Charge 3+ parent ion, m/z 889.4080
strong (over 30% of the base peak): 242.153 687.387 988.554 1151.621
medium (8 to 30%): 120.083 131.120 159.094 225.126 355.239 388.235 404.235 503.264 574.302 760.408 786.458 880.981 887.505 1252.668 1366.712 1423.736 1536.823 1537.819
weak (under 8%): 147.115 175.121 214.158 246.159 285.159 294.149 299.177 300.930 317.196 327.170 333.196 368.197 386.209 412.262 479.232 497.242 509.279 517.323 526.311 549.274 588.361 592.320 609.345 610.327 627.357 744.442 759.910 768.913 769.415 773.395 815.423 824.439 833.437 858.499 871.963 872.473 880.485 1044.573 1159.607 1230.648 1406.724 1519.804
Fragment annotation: 120.083 is F immonium; 147.115 is y1; 159.094 is W immonium; 333.196 is y2; 404.235 is y3; 517.323 is y4; 588.361 is y5; 744.442 is y7; 858.499 is y8; 1044.573 is y9; 1159.607 is y10; 1230.648 is y11
ID: MIHDTM(+15.99)NGDGSNFADWNGVAIAWK (55%); else M(+15.99)IHDTMNGDGSNFADWNGVAIAWK (35%)
Localization is not certain.
Probable co-eluting peptide: LQLGNTYTTVLADAAAR, 2+, precursor 889.49. Ions: 175.121 is y1; 242.153 is b2; 246.159 is y2; 317.196 is y3; 355.239 is b3; 388.235 is y4; 412.262 is b4; 503.264 is y5; 574.302 is y6; 627.357 is b6; 687.387 is y7; 786.458 is y8; 887.505 is y9; 988.554 is y10; 1151.621 is y11; 1252.668 is y12; 1366.712 is y13; 1423.736 is y14; 1536.823 is y15

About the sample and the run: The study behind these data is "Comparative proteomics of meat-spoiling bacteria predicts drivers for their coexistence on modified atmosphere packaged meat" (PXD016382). Recorded for this sample: material: bacterial cells; medium: meat simulation medium; time: exponential growth phase. Proteins were digested with trypsin. The peptide ions were fragmented by HCD; the mass spectrometer was Q Exactive HF-X.